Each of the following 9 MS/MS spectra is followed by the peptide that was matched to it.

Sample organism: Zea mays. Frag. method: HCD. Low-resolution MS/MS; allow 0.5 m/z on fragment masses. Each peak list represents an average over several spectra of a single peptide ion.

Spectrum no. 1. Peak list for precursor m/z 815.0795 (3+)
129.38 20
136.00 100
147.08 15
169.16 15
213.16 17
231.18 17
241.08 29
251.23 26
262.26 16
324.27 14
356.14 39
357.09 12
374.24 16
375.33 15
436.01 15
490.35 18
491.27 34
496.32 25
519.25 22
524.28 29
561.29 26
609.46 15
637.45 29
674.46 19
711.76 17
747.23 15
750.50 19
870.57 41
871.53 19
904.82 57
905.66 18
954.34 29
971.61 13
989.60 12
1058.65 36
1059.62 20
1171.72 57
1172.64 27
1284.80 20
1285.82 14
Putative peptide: EEDYVSIDAHILSTPVIADIDK (secure, 99%)
Modified residues: none; Chemical formula: C108H171N25O39; Residues whose order the peaks leave open: E1-D3, S6-D8, P15-V16
Fragment ions: {"Imm-Y": 136.00, "y11": 1171.72, "y17++": 904.82, "y8": 870.57, "b3-H2O": 356.14, "y10": 1058.65, "b2-H2O": 241.08, "y18++": 954.34, "y11 M+1": 1172.64, "y5": 561.29, "b4-H2O": 519.25, "y12": 1284.80, "y10 M+1": 1059.62, "y6": 674.46, "y8 M+1": 871.53, "y4": 490.35, "y13++": 711.76, "a2": 231.18, "y2": 262.26, "b3": 374.24, "y14++": 747.23, "y3": 375.33, "y1": 147.08, "y8++": 436.01, "y12 M+1": 1285.82, "y9": 971.61, "b3-H2O M+1": 357.09}

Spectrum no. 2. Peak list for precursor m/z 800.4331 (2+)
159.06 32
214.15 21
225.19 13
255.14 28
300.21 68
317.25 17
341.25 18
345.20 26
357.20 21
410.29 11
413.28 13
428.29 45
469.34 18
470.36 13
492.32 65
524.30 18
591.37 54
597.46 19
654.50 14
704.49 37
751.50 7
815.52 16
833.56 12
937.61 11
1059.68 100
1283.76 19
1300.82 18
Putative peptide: DALQLLNQLVEESK (secure, 99%)
Modified residues: none; Chemical formula: C69H118N18O25; Residues whose order the peaks leave open: D1-L3, N7-Q8, E11-K14
Fragment ions: {"y9": 1059.68, "b3": 300.21, "y4": 492.32, "y5": 591.37, "b4": 428.29, "y6": 704.49, "a2": 159.06, "y3-H2O": 345.20, "y11-NH3": 1283.76, "y11": 1300.82, "b5-NH3": 524.30, "y7-NH3": 815.52, "b6": 654.50, "b4-H2O": 410.29, "b7-NH3": 751.50}

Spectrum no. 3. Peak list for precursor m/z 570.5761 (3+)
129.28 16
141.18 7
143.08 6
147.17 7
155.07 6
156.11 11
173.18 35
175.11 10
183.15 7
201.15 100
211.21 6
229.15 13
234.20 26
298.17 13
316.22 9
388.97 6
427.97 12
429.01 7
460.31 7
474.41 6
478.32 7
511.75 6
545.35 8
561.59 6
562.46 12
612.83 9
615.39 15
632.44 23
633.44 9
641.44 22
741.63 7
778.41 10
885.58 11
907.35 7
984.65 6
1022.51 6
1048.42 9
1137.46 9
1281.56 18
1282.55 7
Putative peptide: DISLGSDDEYHEDSK (secure, 99%)
Modified residues: none; Chemical formula: C70H104N18O32; Residues whose order the peaks leave open: D1-I2
Fragment ions: {"a2": 201.15, "y2": 234.20, "y11-H2O++": 632.44, "y11++": 641.44, "y11": 1281.56, "y5": 615.39, "b2": 229.15, "b3-H2O": 298.17, "y11+++": 427.97, "y6": 778.41, "y3++": 175.11, "y9": 1137.46, "b3": 316.22, "y10++": 612.83, "a6": 545.35, "y13++": 741.63, "y4": 478.32, "y11 M+1": 1282.55, "y1": 147.17, "y4-H2O": 460.31, "y7": 907.35, "y8": 1022.51, "b2-H2O": 211.21, "y8++": 511.75}

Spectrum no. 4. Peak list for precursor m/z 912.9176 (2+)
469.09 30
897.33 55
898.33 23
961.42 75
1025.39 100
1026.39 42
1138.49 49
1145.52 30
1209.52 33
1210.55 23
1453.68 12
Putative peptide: EIEDEAIQNM(ox)SVTSSR (probable, 90%)
Modified residues: oxidation on M10; Chemical formula: C72H121N21O32S; Residues whose order the peaks leave open: E1-E3, D4-E5, N9-R16
Fragment ions: {"y9": 1025.39, "y8": 897.33, "y10": 1138.49, "y9 M+1": 1026.39, "y11": 1209.52, "b4-H2O": 469.09, "y8 M+1": 898.33, "y11 M+1": 1210.55, "y13": 1453.68}

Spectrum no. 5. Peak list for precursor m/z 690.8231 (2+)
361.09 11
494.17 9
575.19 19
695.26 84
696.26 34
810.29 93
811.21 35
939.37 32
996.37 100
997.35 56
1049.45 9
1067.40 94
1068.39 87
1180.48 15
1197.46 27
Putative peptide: EAIASVDGYNADR (secure, 99%)
Modified residues: none; Chemical formula: C57H89N17O23; Residues whose order the peaks leave open: E1-A2, S5-V6, G8-N10, A11-R13
Fragment ions: {"y9": 996.37, "y10": 1067.40, "y7": 810.29, "y6": 695.26, "y9 M+1": 997.35, "y7 M+1": 811.21, "y6 M+1": 696.26, "y11": 1180.48, "y3": 361.09, "y10-H2O": 1049.45}

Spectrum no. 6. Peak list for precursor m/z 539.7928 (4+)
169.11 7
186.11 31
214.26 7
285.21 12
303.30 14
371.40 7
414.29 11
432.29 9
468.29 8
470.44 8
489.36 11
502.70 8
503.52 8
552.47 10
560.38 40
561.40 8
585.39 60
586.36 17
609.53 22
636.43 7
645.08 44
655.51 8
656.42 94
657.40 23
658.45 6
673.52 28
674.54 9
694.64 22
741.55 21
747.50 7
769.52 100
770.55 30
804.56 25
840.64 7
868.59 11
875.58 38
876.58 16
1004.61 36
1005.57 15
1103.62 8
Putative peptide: DRVVDALVANVEAMIAADRK (secure, 99%)
Modified residues: none; Chemical formula: C91H158N28O30S; Residues whose order the peaks leave open: D1-V3, V4-D5, A17-D18, R19-K20
Fragment ions: {"b7": 769.52, "b6": 656.42, "b5": 585.39, "y12++": 645.08, "y5": 560.38, "y8": 875.58, "y9": 1004.61, "b3++": 186.11, "b7 M+1": 770.55, "y6": 673.52, "y7": 804.56, "b6 M+1": 657.40, "y13++": 694.64, "y11++": 609.53, "a7": 741.55, "b5 M+1": 586.36, "y8 M+1": 876.58, "y2": 303.30, "y2-H2O": 285.21, "y4": 489.36, "b8": 868.59, "y10++": 552.47, "y6 M+1": 674.54, "y6-H2O": 655.51, "y5 M+1": 561.40, "y10": 1103.62, "b4 or b9++": 470.44, "a8": 840.64, "b3": 371.40}

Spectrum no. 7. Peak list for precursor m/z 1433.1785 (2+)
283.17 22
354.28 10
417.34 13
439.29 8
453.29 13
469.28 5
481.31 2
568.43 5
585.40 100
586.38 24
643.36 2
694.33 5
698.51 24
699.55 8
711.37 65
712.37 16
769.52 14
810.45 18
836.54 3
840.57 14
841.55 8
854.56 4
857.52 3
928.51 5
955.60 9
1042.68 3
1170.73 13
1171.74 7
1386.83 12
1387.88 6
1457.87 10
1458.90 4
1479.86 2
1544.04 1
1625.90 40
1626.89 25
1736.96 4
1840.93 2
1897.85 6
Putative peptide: AEDAPNAVAEGSQPAASEGSADAALPAAAGAK (probable, 90%)
Modified residues: none; Chemical formula: C118H189N35O48; Residues whose order the peaks leave open: A1-G11, S12-Q13, P14-A15, S17-E18, G19-A21, P26-A27, A28-K32
Fragment ions: {"y7": 585.40, "y19": 1625.90, "y19 M+1": 1626.89, "y8": 698.51, "y7 M+1": 586.38, "y10": 840.57, "y9": 769.52, "y14": 1170.73, "y5": 417.34, "y16": 1386.83, "y17": 1457.87, "y11": 955.60, "y10 M+1": 841.55, "y8 M+1": 699.55, "y14 M+1": 1171.74, "y16 M+1": 1387.88, "y7-NH3": 568.43, "y20-NH3": 1736.96, "y17 M+1": 1458.90, "y21": 1840.93, "b16": 1479.86}

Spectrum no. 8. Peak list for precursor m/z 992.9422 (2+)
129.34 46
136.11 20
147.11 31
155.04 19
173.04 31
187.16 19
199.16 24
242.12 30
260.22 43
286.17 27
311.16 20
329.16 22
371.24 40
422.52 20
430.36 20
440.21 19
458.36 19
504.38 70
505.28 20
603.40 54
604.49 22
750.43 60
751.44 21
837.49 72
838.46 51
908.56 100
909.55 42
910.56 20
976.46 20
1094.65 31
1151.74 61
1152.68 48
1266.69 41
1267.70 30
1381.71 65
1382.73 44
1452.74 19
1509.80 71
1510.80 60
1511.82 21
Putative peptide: ATSSEGADDGWASFVDELK (secure, 99%)
Modified residues: none; Chemical formula: C85H125N21O34; Residues whose order the peaks leave open: A1-T2, S3-E5, D16-L18
Fragment ions: {"y8": 908.56, "y7": 837.49, "y14": 1509.80, "y4": 504.38, "y12": 1381.71, "y10": 1151.74, "y14 M+1": 1510.80, "y6": 750.43, "y5": 603.40, "y10 M+1": 1152.68, "b3 or y2": 260.22, "y8 M+1": 909.55, "y11": 1266.69, "y1": 147.11, "b2": 173.04, "y9": 1094.65, "b3-H2O": 242.12, "y11 M+1": 1267.70, "b4-H2O": 329.16, "y5 M+1": 604.49, "y6 M+1": 751.44, "b2-H2O": 155.04, "y13": 1452.74, "b5-H2O": 458.36}

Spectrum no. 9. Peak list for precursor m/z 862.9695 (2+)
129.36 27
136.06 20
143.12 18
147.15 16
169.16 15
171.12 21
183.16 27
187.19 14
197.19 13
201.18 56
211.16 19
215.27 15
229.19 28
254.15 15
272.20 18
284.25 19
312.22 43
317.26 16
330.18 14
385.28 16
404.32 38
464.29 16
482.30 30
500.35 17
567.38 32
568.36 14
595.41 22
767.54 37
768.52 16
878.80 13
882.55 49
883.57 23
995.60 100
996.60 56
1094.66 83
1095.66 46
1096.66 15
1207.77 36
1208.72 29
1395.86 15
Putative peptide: EVTSTLVIDSLYSGLK (secure, 99%)
Modified residues: none; Chemical formula: C77H129N17O27; Residues whose order the peaks leave open: E1-V2, S4-T5, S10-L11, G14-L15
Fragment ions: {"y9": 995.60, "y10": 1094.66, "y9 M+1": 996.60, "a2": 201.18, "y8": 882.55, "y10 M+1": 1095.66, "b3-H2O": 312.22, "y4": 404.32, "y7": 767.54, "y11": 1207.77, "y5": 567.38, "y11 M+1": 1208.72, "b2": 229.19, "y8 M+1": 883.57, "y11-H2O++": 595.41, "Imm-Y": 136.06, "b2-H2O": 211.16, "b5-H2O": 500.35, "y7 M+1": 768.52, "y1": 147.15, "y3": 317.26, "y13": 1395.86, "b3": 330.18, "y5 M+1": 568.36}